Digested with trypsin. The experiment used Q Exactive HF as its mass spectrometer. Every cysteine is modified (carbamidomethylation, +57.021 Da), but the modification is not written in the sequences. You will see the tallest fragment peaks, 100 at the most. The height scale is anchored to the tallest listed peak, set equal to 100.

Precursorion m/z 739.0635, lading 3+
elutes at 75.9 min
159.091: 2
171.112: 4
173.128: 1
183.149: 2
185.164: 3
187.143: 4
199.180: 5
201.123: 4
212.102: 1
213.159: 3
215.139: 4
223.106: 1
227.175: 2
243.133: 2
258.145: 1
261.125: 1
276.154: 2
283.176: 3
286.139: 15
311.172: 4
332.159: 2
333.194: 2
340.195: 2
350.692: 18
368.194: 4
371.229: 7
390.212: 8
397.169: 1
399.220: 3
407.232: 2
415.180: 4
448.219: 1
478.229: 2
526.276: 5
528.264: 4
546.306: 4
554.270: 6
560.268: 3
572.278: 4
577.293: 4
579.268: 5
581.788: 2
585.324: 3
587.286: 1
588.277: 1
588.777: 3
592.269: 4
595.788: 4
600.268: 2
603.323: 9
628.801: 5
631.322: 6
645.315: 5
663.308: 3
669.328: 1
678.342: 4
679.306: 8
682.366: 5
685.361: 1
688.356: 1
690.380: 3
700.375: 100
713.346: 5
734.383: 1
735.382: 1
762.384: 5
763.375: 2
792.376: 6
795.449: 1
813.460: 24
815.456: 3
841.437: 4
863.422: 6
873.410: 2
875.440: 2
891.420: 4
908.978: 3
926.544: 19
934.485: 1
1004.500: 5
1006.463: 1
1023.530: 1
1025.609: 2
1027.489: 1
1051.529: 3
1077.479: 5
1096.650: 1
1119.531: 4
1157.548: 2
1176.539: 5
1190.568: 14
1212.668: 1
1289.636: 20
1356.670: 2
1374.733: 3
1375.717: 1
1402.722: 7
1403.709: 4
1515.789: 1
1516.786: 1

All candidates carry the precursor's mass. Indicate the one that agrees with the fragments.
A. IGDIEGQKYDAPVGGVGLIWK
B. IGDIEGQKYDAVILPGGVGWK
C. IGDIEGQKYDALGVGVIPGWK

Answer: B
b and y ion matches: 17 for A, 28 for B and 19 for C.

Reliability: almost certain
Peak annotations: 333.194: y2, 390.212: y3, 546.306: y5, 603.323: y6, 700.375: y7, 350.692: y7(2+), 813.460: y8, 407.232: y8(2+), 926.544: y9, 1025.609: y10, 1096.650: y11, 1374.733: y13, 908.978: y17(2+), 171.112: b2, 286.139: b3, 399.220: b4, 528.264: b5, 713.346: b7, 841.437: b8, 1004.500: b9, 1119.531: b10, 560.268: b10(2+), 1190.568: b11, 595.788: b11(2+), 1289.636: b12, 645.315: b12(2+), 1402.722: b13, 1515.789: b14, 258.145: a3, 371.229: a4, 185.164: internal-VI-CO, 199.180: internal-IL-CO, 212.102: internal-PGG, 213.159: internal-VI, 215.139: internal-IE-CO, 227.175: internal-IL, 243.133: internal-IE, 311.172: internal-PGGV, 368.194: internal-PGGVG, 415.180: internal-GDIE, 478.229: internal-KYDA, 554.270: internal-PGGVGW, 159.091: immonium W, 1516.786: b14 iso1